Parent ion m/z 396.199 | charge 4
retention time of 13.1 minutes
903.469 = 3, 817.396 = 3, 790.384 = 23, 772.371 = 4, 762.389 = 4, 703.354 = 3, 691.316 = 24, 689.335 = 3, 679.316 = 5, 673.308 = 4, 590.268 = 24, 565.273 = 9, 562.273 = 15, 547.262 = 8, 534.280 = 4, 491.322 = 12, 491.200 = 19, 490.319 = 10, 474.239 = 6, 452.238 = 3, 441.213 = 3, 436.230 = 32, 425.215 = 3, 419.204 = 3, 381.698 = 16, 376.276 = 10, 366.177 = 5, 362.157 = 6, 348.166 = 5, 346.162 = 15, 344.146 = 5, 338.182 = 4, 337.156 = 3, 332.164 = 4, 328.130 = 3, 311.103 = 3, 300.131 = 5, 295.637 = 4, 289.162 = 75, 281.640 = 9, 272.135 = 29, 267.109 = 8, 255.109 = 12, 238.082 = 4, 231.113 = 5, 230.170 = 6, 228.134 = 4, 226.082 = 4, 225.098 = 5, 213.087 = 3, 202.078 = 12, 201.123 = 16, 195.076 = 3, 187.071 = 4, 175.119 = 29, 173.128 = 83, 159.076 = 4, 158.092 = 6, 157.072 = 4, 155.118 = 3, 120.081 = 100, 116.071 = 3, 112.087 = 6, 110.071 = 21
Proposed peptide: TVSHHEVINEFNR
Confidence in the match: near certain, 99%
PTMs: none
Theoretical neutral mass: 1580.7696 Da
Intensity explained: 77%
Bonds covered: 10 of 12
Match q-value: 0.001
Order not fixed by the main ion series: T1-V2, S3-H4
Fragment assignments:
175.119 y1
289.162 y2
436.230 y3
565.273 y4
679.316 y5
201.123 b2
425.215 b4
562.273 b5
281.640 b5++
691.316 b6
346.162 b6++
231.113 b6+++
790.384 b7
903.469 b8
452.238 b8++
158.092 y1-NH3
272.135 y2-NH3
419.204 y3-NH3
547.262 y4-H2O
673.308 b6-H2O
337.156 b6-H2O++
772.371 b7-H2O
173.128 a2
534.280 a5
762.389 a7
225.098 SH internal
228.134 IN internal
267.109 HE internal
344.146 SHH-H2O internal
348.166 HEV-H2O internal
362.157 SHH internal
366.177 HEV internal
491.200 SHHE internal
110.071 imm. H
112.087 imm. R-NH3
120.081 imm. F

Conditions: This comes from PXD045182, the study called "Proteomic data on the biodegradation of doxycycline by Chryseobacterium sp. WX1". Organism(s): Chryseobacterium sp. P567. The proteins underwent trypsin digestion. The fragmentation method was HCD, and the measurements were made on Orbitrap Exploris 480.